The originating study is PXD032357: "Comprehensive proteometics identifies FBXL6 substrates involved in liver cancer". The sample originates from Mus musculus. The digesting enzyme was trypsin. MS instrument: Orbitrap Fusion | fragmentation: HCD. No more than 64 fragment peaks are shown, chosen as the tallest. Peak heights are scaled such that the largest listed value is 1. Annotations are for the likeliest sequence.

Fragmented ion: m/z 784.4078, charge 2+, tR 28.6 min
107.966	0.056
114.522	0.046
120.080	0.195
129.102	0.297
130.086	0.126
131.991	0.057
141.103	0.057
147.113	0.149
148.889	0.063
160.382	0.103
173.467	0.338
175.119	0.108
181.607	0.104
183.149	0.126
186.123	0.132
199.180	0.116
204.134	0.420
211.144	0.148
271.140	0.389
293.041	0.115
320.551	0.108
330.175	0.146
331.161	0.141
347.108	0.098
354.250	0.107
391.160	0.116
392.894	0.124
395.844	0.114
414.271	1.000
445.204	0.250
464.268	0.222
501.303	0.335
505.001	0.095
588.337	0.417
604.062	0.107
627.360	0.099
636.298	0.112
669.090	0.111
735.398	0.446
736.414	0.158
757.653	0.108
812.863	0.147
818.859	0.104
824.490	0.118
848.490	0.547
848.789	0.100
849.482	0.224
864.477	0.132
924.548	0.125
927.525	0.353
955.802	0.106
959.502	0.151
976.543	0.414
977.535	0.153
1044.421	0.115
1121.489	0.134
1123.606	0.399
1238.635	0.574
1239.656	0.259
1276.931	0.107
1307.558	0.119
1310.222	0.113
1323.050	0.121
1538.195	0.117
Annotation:
- 414.271: y4
- 1238.635: y11
- 848.490: y8
- 735.398: y7
- 204.134: y2
- 588.337: y6
- 976.543: y9
- 1123.606: y10
- 501.303: y5
- 129.102: y1-H2O
- 445.204: b3
- 120.080: F immonium
- 959.502: y9-NH3
- 147.113: y1
- 211.144: PL internal
- 330.175: b2
- 186.123: y2-H2O
- 183.149: PL-CO internal
- 130.086: y1-NH3
- 391.160: DFQ internal
Interpretation: SK(+114.04)DFQLFSSPLGK
P(correct): 99%
PTMs: a diglycine remnant of ubiquitin on K2 | Precursor error: -2.0 ppm | Cleavages seen: 10 of 12 | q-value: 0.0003 | Protein: Serotransferrin (Tf, Q921I1) | Species: Mus musculus | Precursor neutral mass: 1566.801 Da